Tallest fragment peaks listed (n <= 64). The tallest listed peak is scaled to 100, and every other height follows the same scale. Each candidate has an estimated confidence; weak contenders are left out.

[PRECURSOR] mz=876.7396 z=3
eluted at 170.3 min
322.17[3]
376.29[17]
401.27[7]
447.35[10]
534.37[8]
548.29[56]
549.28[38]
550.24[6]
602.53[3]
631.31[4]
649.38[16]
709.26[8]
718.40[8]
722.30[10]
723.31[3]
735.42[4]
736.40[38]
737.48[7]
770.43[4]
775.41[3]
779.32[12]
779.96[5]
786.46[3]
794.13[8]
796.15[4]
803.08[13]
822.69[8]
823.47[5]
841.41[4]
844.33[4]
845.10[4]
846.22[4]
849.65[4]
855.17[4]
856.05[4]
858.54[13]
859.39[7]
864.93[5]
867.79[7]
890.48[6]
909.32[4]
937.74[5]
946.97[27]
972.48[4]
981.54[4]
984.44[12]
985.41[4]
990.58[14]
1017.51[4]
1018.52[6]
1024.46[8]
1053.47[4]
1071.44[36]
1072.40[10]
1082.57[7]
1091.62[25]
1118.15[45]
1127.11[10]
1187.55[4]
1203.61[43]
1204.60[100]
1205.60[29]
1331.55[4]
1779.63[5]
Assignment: (tmt)-AEYEFDSPYW(diox)DDISDSAK(tmt) - 90%
Error: +0.5 ppm; Explained intensity: 45%; Backbone bonds with an ion: 11 of 17; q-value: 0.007; Observed mass: 2627.197 Da; Order not shown by the fragments: A1-Y3, E4-D6, P8-Y9
Ion assignments:
* 376.29 = y1
* 447.35 = y2
* 534.37 = y3
* 631.31 = y4-H2O
* 649.38 = y4
* 718.40 = y5-H2O
* 736.40 = y5
* 737.48 = y5 isotope
* 770.43 = y11-H2O²⁺
* 775.41 = b10²⁺
* 779.32 = y11²⁺
* 822.69 = y12²⁺
* 841.41 = a5
* 890.48 = b12²⁺
* 946.97 = b13²⁺
* 981.54 = b14-H2O²⁺
* 984.44 = b6
* 985.41 = b6 isotope
* 990.58 = b14²⁺
* 1018.52 = y15²⁺
* 1053.47 = b7-H2O
* 1071.44 = b7
* 1072.40 = b7 isotope
* 1082.57 = b16-H2O²⁺
* 1091.62 = b16²⁺
* 1118.15 = b17-H2O²⁺
* 1127.11 = b17²⁺
* 1331.55 = b9
* 1779.63 = b12

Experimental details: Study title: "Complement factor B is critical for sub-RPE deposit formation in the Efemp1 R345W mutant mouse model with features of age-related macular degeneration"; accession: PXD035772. Derived from Mus musculus. Digest: trypsin. Instrument: Orbitrap Fusion Lumos; fragmentation: CID. Fragment tolerance: 0.5 m/z.